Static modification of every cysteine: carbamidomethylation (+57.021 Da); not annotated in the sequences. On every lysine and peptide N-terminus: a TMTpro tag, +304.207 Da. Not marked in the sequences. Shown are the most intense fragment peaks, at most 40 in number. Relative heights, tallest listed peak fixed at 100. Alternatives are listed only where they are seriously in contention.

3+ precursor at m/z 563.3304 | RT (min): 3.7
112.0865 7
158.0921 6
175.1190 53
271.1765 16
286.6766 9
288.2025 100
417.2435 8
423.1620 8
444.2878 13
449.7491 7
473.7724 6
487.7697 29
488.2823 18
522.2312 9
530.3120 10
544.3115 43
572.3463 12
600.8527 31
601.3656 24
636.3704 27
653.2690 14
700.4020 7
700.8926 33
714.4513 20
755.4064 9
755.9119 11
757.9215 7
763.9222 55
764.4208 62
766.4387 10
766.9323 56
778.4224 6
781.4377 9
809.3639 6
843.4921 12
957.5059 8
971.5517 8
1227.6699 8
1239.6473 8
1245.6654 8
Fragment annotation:
112.09 → Imm-R-NH3
158.09 → y1-NH3+
175.12 → y1+
271.18 → y2-NH3+
286.68 → b2-NH3++
288.20 → y2+
417.24 → y3+
487.77 → b5++
488.28 → y4+
544.31 → b6++
572.35 → b2-NH3+
600.85 → b7++
601.37 → y5+
636.37 → b8++
700.40 → b3-NH3+
700.89 → b9++
714.45 → y6+
843.49 → y7+
957.51 → b5-NH3+
971.55 → y8+
1227.67 → y10+
Leading candidate: RQQQELIAELR (0.99)
Modified residues: only the fixed ones
Chemical formula: C66[13C]7H127N21[15N]2O22
Calculated monoisotopic mass: 1686.9702 Da
Precursor error: -0.5 ppm
Cleavages seen: 9 of 10
Protein match: Formin-like protein 2 (FMNL2, Q96PY5)
Protein positions: 1023-1033
Neutral mass: 1686.969 Da

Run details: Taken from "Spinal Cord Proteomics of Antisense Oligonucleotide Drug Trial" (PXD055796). Organism: Homo sapiens. Sample conditions: run type: fraction series; material: spinal cord tissue; extract: high-pH reversed-phase peptide fraction; fraction: 62. The protein sample was treated with trypsin for digestion. Instrument: Orbitrap Astral; fragmentation: HCD.